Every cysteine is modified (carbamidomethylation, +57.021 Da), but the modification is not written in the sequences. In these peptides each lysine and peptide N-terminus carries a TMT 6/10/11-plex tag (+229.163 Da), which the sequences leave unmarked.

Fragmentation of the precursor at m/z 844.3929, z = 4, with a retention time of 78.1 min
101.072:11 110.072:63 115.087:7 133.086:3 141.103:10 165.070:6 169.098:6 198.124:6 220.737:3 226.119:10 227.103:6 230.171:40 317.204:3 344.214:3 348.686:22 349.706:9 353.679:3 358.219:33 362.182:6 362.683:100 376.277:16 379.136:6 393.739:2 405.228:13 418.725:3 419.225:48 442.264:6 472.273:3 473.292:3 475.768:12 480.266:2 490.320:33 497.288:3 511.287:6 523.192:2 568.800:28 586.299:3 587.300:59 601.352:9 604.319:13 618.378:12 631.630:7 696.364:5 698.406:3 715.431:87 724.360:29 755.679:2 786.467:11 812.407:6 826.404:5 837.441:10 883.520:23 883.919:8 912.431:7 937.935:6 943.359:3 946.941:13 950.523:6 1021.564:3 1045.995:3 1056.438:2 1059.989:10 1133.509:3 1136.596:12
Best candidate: NGADHLLADAYSGHDGS(ph)PEM(ox)QPAPQNK 0.99
Chemical formula: C134[13C]8H219N38[15N]2O51PS; Monoisotopic mass: 3373.5440 Da; Precursor error: -0.5 ppm; Matched intensity: 88%; Backbone bonds with an ion: 18 of 26; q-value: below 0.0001; Protein match: NMDA receptor synaptonuclear signaling and neuronal migration factor (Nsmf, Q99NF2); Residues: 42-68; Residues the ladder does not order: G2-A3, Y11-H14, S17-Q21
Peak assignments:
362.683  b(5)^2
715.431  y(4)
110.072  imm. H
587.300  b(4)
419.225  b(6)^2
230.171  intact tag
490.320  y(2)
358.219  y(4)^2
724.360  b(5)
568.800  b(9)^2
883.520  y(6)
376.277  y(1)
946.941  b(17)-98^2
604.319  b(10)^2
475.768  b(7)^2
618.378  y(3)
1136.596  b(9)
101.072  imm. Q
786.467  y(5)
226.119  int(QP)
1059.989  b(19)-98^2
141.103  int(PA-28)
837.441  b(6)
601.352  y(3)-17
349.706  y(4)-17^2
883.919  b(15)^2
912.431  b(16)^2
511.287  b(8)^2
950.523  b(7)
198.124  int(QP-28)
442.264  y(6)^2
227.103  int(PE)
169.098  int(PA)
696.364  a(5)
826.404  b(14)^2
698.406  y(4)-17
472.273  b(3)
1021.564  b(8)
1133.509  b(20)-98^2
473.292  y(2)-17
344.214  b(1)
353.679  b(5)-18^2
393.739  y(5)^2

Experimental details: Sample from Mus musculus. Proteolytic enzyme: trypsin. Fragmentation by HCD.